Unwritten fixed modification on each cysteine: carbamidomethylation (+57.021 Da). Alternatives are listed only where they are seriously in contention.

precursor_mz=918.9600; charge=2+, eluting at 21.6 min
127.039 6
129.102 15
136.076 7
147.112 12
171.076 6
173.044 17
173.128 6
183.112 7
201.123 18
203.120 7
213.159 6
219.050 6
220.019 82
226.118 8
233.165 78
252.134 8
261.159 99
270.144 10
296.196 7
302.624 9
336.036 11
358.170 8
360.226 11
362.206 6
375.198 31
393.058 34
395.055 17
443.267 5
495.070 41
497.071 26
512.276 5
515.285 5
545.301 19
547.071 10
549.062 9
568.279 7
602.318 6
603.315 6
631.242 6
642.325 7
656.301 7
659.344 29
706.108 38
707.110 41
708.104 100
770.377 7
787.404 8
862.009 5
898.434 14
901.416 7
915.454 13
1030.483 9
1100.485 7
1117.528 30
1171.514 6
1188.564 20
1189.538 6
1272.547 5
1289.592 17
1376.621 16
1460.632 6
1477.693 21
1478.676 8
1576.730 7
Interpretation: FLVTSTASDQQNGINNK
Confidence: 99%
Elemental formula: C77H125N23O29 | Precursor mass error: +2.2 ppm | Intensity explained: 48% | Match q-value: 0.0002 | Source protein: Heat shock protein 110 (PF3D7_0708800, Q8IC01) | Position in protein: 275-291 | Protein's organism: Plasmodium falciparum | Observed mass: 1835.905 Da | Order taken from the database: F1-L2, G13-I14
Peaks accounted for: 129.102 (y1-H2O), 147.112 (y1), 173.128 (int. VT-CO), 183.112 (int. VT-H2O), 201.123 (int. VT), 213.159 (int. LV), 233.165 (a2), 261.159 (b2), 358.170 (y3-NH3), 360.226 (b3), 375.198 (y3), 443.267 (b4-H2O), 545.301 (y5), 642.325 (y6-NH3), 659.344 (y6), 770.377 (y7-NH3), 787.404 (y7), 898.434 (y8-NH3), 915.454 (y8), 1030.483 (y9), 1100.485 (y10-NH3), 1117.528 (y10), 1171.514 (y11-NH3), 1188.564 (y11), 1289.592 (y12), 1376.621 (y13), 1460.632 (y14-NH3), 1477.693 (y14), 1576.730 (b15)

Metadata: The sample comes from Plasmodium falciparum 3D7. Recorded for this sample: treatment: Myc-Trap immunoprecipitation; extract: anti-Myc immunoprecipitate eluate. The protein sample was treated with trypsin for digestion. MS2 spectra: HCD, acquired on Q Exactive HF.